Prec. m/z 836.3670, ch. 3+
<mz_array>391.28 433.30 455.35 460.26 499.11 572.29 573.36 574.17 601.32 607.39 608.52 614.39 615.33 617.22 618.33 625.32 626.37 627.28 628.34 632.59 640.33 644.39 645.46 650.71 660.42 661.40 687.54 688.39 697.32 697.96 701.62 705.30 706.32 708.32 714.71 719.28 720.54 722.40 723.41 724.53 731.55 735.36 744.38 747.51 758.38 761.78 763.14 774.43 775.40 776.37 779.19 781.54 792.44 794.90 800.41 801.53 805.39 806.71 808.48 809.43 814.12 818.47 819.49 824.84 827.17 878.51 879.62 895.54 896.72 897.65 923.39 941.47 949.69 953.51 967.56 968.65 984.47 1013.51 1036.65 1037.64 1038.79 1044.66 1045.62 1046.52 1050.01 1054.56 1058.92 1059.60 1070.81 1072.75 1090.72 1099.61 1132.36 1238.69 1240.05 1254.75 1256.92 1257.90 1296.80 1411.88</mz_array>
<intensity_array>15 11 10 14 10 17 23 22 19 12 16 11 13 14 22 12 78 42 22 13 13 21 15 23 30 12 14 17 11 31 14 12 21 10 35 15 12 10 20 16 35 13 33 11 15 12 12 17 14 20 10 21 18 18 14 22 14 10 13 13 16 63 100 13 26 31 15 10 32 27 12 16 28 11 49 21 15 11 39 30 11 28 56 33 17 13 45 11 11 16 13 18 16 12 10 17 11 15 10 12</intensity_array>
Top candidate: DQFPTSTAAGNYDTAWDFVGESK, probable
Modified residues: none | Chemical formula: C111H155N27O40 | Theoretical neutral mass: 2506.0925 Da | Mass error: -5.3 ppm | Matched intensity: 10% | Protein: Lipoprotein (MXAN_7199, Q1CWB1) | Measured neutral mass: 2506.079 Da | Residues whose order the peaks leave open: D1-F3, P4-A9, G10-T14, D17-V19, G20-K23
Identified fragments: 391.28 b3 or y7++ | 735.36 b14++ | 781.54 y7 | 794.90 y14++ | 967.56 y8 | 968.65 y8 isotope | 1044.66 b19++ | 1058.92 y20++

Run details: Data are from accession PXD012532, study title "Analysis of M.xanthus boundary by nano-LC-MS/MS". The sample originates from Myxococcus xanthus DK 1622. Recorded for this sample: strain: DK1622; material: colony cells from interaction zone; medium: CTT agar (1.5%); pairing: wild type with wild type (non-boundary); genotype: wild type. enzyme=trypsin. The measurements used LTQ Orbitrap Velos as the mass spectrometer and CID for fragmentation. Fragment masses are of low resolution, good to about 0.5 m/z.